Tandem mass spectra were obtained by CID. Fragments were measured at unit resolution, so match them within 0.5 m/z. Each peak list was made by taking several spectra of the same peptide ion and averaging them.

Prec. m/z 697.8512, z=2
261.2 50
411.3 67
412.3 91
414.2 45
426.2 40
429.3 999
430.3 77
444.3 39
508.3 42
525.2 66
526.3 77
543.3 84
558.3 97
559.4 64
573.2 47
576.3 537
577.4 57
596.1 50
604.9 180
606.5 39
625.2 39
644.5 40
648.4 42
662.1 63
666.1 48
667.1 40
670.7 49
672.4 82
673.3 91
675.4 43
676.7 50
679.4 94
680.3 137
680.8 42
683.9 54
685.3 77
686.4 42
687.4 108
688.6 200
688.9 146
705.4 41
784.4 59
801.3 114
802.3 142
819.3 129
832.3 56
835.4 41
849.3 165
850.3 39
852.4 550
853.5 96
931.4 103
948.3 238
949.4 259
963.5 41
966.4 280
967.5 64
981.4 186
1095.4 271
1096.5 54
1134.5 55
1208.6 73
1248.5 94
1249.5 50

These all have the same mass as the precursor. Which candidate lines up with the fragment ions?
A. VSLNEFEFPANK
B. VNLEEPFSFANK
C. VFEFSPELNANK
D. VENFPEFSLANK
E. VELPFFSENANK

A, namely VSLNEFEFPANK. Matches among the b and y ions: 16 for A, 4 for B, 7 for C, 6 for D and 6 for E.

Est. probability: 99%
Peaks accounted for:
429.3  y4
852.4  y7
576.3  y5
966.4  b8
1095.4  y9
949.4  b8-NH3
948.3  b8-H2O
688.6  precursor-H2O^2
981.4  y8
604.9  y10^2
802.3  b7-NH3
819.3  b7
801.3  b7-H2O
558.3  y5-H2O
853.5  y7 13C
1248.5  b11
673.3  b6-NH3
543.3  b5
430.3  y4 13C
526.3  b5-NH3
1208.6  y10
525.2  b5-H2O
967.5  b8 13C
577.4  y5 13C
1134.5  b10
1096.5  y9 13C
261.2  y2
1249.5  b11 13C
414.2  b4
648.4  y11^2
705.4  y6
963.5  y8-H2O
835.4  y7-NH3